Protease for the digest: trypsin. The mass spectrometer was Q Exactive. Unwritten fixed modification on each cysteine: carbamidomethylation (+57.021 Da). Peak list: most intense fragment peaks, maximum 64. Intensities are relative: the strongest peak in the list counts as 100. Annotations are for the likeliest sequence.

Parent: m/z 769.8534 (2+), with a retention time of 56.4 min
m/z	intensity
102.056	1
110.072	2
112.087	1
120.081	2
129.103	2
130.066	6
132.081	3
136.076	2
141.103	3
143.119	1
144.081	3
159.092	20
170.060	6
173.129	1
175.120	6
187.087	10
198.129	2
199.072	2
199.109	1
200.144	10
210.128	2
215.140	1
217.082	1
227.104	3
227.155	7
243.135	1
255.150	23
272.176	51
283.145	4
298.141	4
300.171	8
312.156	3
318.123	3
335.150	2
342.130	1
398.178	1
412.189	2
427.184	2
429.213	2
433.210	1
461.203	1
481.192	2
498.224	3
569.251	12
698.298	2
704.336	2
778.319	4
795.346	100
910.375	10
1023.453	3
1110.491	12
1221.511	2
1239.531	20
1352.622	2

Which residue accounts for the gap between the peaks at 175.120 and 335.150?
Gap of 160.030 observed, consistent with residue mass 160.031 for cysteine (C) with carbamidomethylation.

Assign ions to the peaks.
175.120,y1
335.150,y2
569.251,y4
698.298,y5
795.346,y6
398.178,y6++
910.375,y7
1023.453,y8
1110.491,y9
1239.531,y10
1352.622,y11
300.171,b2
429.213,b3
318.123,y2-NH3
481.192,y3-NH3
778.319,y6-NH3
1221.511,y10-H2O
272.176,a2
199.072,internal ES-H2O
199.109,internal PE-CO
215.140,internal IE-CO
217.082,internal ES
227.104,internal PE
243.135,internal IE
298.141,internal PEA
342.130,internal DPE
461.203,internal PEAY
102.056,immonium E
112.087,immonium R-NH3
136.076,immonium Y
159.092,immonium W

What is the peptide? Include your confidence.
WIESIDPEAYCR
Certainty: 0.99

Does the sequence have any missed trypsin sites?
No.

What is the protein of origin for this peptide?
Uncharacterized protein (FUT82_16415, A0A0B7GZK3, Treponema phagedenis), residues 367 to 378.